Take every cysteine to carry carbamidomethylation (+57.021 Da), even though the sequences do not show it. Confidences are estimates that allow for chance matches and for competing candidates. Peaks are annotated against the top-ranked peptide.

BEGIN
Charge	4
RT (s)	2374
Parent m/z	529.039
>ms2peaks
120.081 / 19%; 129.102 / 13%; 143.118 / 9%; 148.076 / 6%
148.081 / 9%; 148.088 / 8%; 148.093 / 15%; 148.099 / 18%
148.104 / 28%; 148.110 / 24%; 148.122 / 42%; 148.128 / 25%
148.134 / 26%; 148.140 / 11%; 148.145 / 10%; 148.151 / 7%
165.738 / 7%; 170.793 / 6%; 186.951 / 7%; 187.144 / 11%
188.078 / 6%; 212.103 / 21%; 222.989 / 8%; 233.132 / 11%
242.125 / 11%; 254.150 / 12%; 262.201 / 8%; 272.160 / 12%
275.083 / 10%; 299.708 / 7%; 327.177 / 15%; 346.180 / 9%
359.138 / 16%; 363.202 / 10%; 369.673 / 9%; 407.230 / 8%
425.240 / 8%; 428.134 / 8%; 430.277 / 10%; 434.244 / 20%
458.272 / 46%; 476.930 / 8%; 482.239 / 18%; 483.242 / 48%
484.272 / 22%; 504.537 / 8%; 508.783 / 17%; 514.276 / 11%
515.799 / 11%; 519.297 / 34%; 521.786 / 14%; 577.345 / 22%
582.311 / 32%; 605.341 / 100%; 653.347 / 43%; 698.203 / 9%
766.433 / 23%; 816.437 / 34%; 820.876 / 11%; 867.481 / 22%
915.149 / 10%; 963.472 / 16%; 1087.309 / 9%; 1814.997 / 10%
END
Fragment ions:
* 120.081 = immonium F
* 212.103 = internal PN
* 242.125 = y(4)²⁺
* 254.150 = internal GLT-H2O
* 272.160 = internal GLT
* 327.177 = y(6)²⁺
* 346.180 = y(3)
* 359.138 = internal PNM[Oxidation]
* 425.240 = y(8)-H2O²⁺
* 430.277 = a(4)
* 434.244 = y(8)²⁺
* 458.272 = b(4)
* 482.239 = b(8)²⁺
* 483.242 = y(4)
* 519.297 = y(10)²⁺
* 577.345 = a(5)
* 582.311 = y(5)
* 605.341 = b(5)
* 653.347 = y(6)
* 766.433 = y(7)
* 816.437 = b(7)
* 867.481 = y(8)
* 963.472 = b(8)
What it could be:
1. RSTIFPNM[Oxidation]IGLTIAVHNGR | very high, 99%
Modified residues: oxidation on M8
Bond coverage: 11 of 18
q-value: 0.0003
Protein match: Small ribosomal subunit protein uS19 (rpsS, P0A7U5)
Taxon: Escherichia coli
Observed mass: 2112.127 Da
Order taken from the database: R1-I4, P6-N7, G10-L11, N17-R19

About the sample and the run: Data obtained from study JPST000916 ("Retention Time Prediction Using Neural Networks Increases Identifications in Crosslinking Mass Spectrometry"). The specimen is from Escherichia coli. Experimental condition: material: Fanconi anaemia monoubiquitin ligase complex; extract: SCX fractionation; fraction: SCX 25 to 28. Proteolysis: trypsin. Instrument for these spectra: Q Exactive.